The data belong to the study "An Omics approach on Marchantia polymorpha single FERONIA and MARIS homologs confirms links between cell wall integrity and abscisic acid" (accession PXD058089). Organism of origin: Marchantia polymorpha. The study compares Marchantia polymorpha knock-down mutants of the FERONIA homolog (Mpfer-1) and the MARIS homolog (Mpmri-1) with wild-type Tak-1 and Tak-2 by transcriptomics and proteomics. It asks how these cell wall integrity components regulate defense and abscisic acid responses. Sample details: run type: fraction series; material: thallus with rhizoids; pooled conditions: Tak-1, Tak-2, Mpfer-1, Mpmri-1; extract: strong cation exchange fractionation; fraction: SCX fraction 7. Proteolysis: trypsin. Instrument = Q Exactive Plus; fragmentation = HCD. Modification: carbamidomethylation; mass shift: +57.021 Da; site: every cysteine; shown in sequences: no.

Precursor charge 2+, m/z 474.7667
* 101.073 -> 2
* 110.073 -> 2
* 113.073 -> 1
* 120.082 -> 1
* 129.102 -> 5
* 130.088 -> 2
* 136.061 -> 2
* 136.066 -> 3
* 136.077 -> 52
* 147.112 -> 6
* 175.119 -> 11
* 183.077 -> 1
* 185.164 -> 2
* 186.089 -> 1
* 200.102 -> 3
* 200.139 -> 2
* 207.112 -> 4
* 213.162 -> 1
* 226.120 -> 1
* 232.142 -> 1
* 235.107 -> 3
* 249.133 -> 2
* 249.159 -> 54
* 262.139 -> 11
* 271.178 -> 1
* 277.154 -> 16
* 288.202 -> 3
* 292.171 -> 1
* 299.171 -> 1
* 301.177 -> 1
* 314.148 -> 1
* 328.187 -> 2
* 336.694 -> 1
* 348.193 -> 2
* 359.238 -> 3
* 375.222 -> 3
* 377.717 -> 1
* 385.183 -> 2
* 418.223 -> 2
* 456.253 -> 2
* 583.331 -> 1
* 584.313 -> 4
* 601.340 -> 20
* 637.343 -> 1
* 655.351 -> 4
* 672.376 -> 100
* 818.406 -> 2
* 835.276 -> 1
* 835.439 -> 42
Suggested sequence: IYAQNAIR
Assignment confidence: 99%
Runners-up: nothing close
Modified residues: none | Molecular formula: C42H69N13O12 | Calculated mass: 947.5189 Da | Mass error: -0.0 ppm | Matched intensity: 85% | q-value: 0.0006
Annotated peaks: {"y1": 175.119, "y2": 288.202, "y3": 359.238, "y5": 601.340, "y5^2+": 301.177, "y6": 672.376, "y6^2+": 336.694, "y7": 835.439, "y7^2+": 418.223, "b2": 277.154, "b3": 348.193, "y2-17": 271.178, "y4-17": 456.253, "y5-17": 584.313, "y6-17": 655.351, "y7-17": 818.406, "a2": 249.159, "int AQ": 200.102, "int YA-28": 207.112, "int YA": 235.107, "int NAI": 299.171, "int AQN": 314.148, "int AQNA": 385.183, "imm Y": 136.077}